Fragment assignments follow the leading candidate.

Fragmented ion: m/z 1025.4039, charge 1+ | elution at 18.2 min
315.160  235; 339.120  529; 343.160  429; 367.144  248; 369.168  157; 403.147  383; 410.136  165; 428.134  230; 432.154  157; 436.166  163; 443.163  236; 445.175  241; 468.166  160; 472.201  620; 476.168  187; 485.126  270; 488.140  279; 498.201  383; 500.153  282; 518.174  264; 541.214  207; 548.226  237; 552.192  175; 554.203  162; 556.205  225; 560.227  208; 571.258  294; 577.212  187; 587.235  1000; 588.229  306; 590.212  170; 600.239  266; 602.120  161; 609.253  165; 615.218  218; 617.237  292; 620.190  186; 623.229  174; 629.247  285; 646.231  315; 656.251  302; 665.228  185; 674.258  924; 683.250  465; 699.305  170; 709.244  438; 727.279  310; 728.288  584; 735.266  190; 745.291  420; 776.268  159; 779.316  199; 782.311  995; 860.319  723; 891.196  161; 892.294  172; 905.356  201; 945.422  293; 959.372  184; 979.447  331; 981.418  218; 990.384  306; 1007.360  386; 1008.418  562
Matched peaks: 554.203 -> y5+; 683.250 -> y6+ +E; 782.311 -> y7+ +V; 343.160 -> b3+ +NEV; 472.201 -> b4+ +E; 587.235 -> b5+ +D; 674.258 -> b6+ +S; 745.291 -> b7+ +A; 860.319 -> b8+ +D; 665.228 -> y6-H2O+; 656.251 -> b6-H2O+; 727.279 -> b7-H2O+; 728.288 -> b7-NH3+; 315.160 -> a3+; 403.147 -> int EDSA; 588.229 -> b5+ iso1
Peptide: NEVEDSADF
Chance of being right: 0.99
Chemical formula: C42H60N10O20
Precursor error: -1.9 ppm
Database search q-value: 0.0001

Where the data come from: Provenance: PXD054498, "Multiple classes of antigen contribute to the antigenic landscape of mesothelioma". The sample analysed here came from Homo sapiens. The sample: material: pleural effusion cells; clinical group: epithelioid malignant pleural mesothelioma; extract: HLA class I peptides (W6/32 immunoprecipitation). Take into account that no protease digestion was applied to these peptides. The instrument was Bruker Daltonics timsTOF series.